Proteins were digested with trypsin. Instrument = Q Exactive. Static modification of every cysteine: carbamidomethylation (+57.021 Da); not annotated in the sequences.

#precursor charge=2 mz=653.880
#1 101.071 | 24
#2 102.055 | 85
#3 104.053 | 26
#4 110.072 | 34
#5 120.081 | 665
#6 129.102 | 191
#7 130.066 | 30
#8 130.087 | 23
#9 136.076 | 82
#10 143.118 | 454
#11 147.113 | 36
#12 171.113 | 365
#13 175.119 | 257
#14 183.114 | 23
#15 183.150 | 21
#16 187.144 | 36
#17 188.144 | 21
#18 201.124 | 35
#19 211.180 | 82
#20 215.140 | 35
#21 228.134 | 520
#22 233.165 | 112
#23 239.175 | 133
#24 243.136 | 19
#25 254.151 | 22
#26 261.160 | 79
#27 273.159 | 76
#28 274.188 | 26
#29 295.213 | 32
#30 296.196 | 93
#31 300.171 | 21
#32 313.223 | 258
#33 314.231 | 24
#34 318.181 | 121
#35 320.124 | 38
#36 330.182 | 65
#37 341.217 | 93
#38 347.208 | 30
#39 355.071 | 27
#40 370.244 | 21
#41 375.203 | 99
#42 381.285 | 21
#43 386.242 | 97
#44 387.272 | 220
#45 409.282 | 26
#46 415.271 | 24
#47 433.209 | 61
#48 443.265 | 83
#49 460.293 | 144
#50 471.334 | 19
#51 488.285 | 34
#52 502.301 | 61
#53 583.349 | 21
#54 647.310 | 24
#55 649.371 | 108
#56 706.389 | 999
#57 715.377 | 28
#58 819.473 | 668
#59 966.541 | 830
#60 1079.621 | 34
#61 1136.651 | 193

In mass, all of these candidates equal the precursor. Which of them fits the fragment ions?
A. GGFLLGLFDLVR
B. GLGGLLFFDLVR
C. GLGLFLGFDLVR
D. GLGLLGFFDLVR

C: GLGLFLGFDLVR.

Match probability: 99%
Peaks accounted for:
mz,ion
120.081,F immonium
143.118,a2
171.113,b2
175.119,y1
228.134,b3
233.165,int(LF-CO)
261.160,int(LF)
274.188,y2
313.223,a4
318.181,int(GLF)
320.124,int(GFD)
341.217,b4
370.244,y3-NH3
387.272,y3
433.209,int(LGFD)
460.293,a5
488.285,b5
502.301,y4
649.371,y5
706.389,y6
819.473,y7
966.541,y8
1079.621,y9
1136.651,y10